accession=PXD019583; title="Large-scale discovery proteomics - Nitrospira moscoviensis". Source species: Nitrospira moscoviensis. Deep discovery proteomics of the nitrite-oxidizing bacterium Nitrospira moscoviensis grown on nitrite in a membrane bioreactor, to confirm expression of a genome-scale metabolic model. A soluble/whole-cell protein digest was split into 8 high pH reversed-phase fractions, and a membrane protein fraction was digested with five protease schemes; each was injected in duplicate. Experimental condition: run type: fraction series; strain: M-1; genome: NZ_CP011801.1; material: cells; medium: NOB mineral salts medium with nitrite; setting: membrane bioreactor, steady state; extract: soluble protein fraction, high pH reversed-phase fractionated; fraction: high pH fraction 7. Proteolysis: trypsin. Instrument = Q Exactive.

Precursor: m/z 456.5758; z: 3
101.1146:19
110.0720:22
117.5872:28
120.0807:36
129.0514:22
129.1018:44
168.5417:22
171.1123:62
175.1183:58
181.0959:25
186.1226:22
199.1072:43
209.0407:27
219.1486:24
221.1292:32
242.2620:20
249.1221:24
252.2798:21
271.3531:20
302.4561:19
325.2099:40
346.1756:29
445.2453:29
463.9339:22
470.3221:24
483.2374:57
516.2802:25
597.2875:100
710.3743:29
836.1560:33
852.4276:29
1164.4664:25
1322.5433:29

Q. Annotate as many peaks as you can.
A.
175.1183 y1 +R
483.2374 y4 +GNH
597.2875 y5 +N
710.3743 y6 +L
852.4276 y8 +AA
199.1072 b2 +PT
346.1756 b3 +F
445.2453 b4 +V
516.2802 b5 +A
181.0959 b2-H2O
171.1123 a2
221.1292 int TF-CO
249.1221 int TF
110.0720 immonium H
120.0807 immonium F

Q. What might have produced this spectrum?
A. PTFVAAALNGNHR 0.99

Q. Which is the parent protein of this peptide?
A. Cyanate hydratase (cynS, A0A0K2GAS4), residues 32 to 44.

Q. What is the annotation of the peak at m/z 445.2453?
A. m/z 445.2453 is assigned as b4, that is, the first 4 residues (PTFV), charge 1+.

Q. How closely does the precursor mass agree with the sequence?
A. Calculated m/z: 456.5775; error: -3.7 ppm.

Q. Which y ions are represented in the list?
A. y1, y4, y5, y6 and y8.